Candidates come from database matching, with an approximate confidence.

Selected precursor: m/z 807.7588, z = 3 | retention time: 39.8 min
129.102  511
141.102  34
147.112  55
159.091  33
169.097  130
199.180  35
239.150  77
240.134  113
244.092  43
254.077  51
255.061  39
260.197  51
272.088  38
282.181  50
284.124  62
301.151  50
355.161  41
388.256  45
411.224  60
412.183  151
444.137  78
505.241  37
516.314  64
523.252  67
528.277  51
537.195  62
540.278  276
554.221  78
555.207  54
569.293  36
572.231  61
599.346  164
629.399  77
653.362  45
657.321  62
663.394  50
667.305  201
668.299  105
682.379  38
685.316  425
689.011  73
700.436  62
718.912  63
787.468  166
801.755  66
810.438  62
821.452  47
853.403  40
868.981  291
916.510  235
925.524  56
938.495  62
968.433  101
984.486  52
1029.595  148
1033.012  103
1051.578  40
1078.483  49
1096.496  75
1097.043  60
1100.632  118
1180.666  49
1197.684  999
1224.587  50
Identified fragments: y1 +K = 147.11; y2 +L = 260.20; y3 +Q = 388.26; y4 +Q = 516.31; y5 +L = 629.40; y6 +A = 700.44; y7 +S = 787.47; y8 +E = 916.51; y9 +I = 1029.60; y10 +A = 1100.63; y11 +P = 1197.68; y11++ = 599.35; y12++ +K = 663.39; y16++ = 868.98; y17++ +I = 925.52; b2 +(+42.01)-DN = 272.09; b4 +GD = 444.14; b5 +K = 572.23; b6 +I = 685.32; b8 +PA = 853.40; b9 +D = 968.43; b10 +Q = 1096.50; b11 +K = 1224.59; y1-H2O = 129.10; y11-NH3 = 1180.67; y13-NH3++ = 718.91; b2-H2O = 254.08; b2-NH3 = 255.06; b5-H2O = 554.22; b5-NH3 = 555.21; b6-H2O = 667.31; b10-H2O = 1078.48; a2 = 244.09; a6 = 657.32; precursor-H2O+++ = 801.76; internal PA-CO = 141.10; internal PA = 169.10; internal IPA = 282.18; internal PAD = 284.12; internal GDK = 301.15; internal PAIE = 411.22; internal PADQ = 412.18; internal PADQK = 540.28; internal PAIESA = 569.29
Assignment: (+42.01)-DNGDKIPADQKPAIESALQQLK
Match confidence: 85%
Next best: something else (prob. 15%)
Calculated monoisotopic mass: 2420.2547 Da
Error: -0.1 ppm
Intensity explained: 82%
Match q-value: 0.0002
Species: Prevotella intermedia
Residues whose order the peaks leave open: D1-N2, G3-D4, P7-A8

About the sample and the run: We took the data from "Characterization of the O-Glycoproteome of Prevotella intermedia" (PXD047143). The sample comes from Prevotella intermedia ATCC 25611 = DSM 20706. Conditions of this sample: strain: ATCC 25611. The protease here was trypsin. Fragment spectra were generated by HCD and measured on Orbitrap Fusion Lumos.